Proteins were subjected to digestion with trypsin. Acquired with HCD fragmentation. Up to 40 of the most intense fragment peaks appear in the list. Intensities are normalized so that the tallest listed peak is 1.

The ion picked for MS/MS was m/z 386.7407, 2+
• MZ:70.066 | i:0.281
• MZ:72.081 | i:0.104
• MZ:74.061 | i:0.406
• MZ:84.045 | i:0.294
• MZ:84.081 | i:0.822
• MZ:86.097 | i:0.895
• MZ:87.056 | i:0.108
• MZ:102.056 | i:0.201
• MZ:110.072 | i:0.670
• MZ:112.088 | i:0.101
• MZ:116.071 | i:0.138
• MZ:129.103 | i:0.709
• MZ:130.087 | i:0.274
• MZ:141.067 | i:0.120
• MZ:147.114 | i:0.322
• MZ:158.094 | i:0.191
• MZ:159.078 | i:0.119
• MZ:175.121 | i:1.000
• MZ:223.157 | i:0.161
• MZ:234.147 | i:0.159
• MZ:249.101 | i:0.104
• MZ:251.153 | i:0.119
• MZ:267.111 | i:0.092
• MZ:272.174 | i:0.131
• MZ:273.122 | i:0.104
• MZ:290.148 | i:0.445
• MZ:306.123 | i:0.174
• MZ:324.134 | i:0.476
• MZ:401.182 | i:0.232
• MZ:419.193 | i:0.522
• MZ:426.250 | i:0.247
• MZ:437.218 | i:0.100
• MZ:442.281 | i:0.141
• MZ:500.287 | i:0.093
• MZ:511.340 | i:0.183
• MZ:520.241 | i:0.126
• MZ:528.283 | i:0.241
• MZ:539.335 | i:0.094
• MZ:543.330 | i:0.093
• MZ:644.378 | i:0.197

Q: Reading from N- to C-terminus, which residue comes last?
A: That is lysine (K).

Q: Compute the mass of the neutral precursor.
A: Taking the proton mass 1.00728 off the m/z and then multiplying by 2 gives 771.467 Da.

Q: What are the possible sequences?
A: RAPTISK
Confidence: 0.85

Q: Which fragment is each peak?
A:
70.066	imm P
74.061	imm T
84.081	imm K-NH3
86.097	imm L/I
112.088	imm R-NH3
129.103	y1-H2O
130.087	y1-NH3
147.114	y1
234.147	y2
426.250	b4
539.335	b5

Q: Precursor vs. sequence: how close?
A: The calculated m/z is 386.7374, so the error is +8.5 ppm.

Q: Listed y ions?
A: y1 and y2.